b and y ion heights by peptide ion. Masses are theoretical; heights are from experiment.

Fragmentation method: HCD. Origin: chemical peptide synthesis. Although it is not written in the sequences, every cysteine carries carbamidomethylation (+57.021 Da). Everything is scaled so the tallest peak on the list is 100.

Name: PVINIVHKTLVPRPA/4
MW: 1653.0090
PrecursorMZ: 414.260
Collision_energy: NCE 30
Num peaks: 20
187.108 5 y2
197.128 13 b2
220.634 10 y4++
310.213 4 b3
343.209 3 y3
424.255 14 b4
440.262 100 y4
451.285 2 b8++
501.808 6 b9++
509.811 6 y9++
537.340 11 b5
539.330 4 y5
558.350 3 b10++
559.346 2 y10++
636.408 1 b6
652.414 2 y6
672.909 2 y12++
753.462 5 y7
881.557 2 y8
901.562 1 b8

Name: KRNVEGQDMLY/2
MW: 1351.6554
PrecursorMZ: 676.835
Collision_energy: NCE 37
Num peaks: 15
182.081 19 y1
285.203 4 b2
295.165 13 y2
314.182 3 b5++
342.693 3 b6++
399.246 5 b3
406.722 5 b7++
464.236 74 b8++
529.756 4 b9++
627.357 20 b5
684.379 9 b6
812.437 12 b7
927.464 100 b8
1058.505 23 b9
1171.589 3 b10

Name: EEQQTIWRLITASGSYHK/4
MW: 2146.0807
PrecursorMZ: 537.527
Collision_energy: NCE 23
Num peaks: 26
147.113 7 y1
259.092 6 b2
296.148 2 y5++
339.664 9 y6++
375.182 6 y7++
411.563 9 y11+++
425.706 13 y8++
473.589 51 y12+++
482.248 5 y9++
511.284 51 y13+++
534.267 2 y4
538.790 5 y10++
544.967 100 y14+++
587.653 61 y15+++
591.289 12 y5
592.807 4 b9++
630.339 29 y16+++
649.349 2 b10++
673.353 2 y17+++
678.321 15 y6
699.872 23 b11++
709.881 17 y12++
749.358 12 y7
766.423 2 y13++
816.946 2 y14++
850.405 10 y8

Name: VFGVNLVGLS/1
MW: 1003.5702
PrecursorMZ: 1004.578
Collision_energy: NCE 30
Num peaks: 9
247.144 20 b2
304.166 45 b3
403.234 19 b4
517.277 29 b5
630.361 100 b6
701.419 8 y7
729.429 16 b7
786.451 9 b8
899.535 7 b9

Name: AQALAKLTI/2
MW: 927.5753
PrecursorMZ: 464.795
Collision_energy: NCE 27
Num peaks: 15
132.102 12 y1
200.103 100 b2
233.150 12 y2
271.140 35 b3
329.729 1 y6++
346.234 2 y3
429.276 2 y8++
455.261 3 b5
474.329 17 y4
545.366 30 y5
583.356 2 b6
658.450 23 y6
696.440 7 b7
729.487 65 y7
797.488 6 b8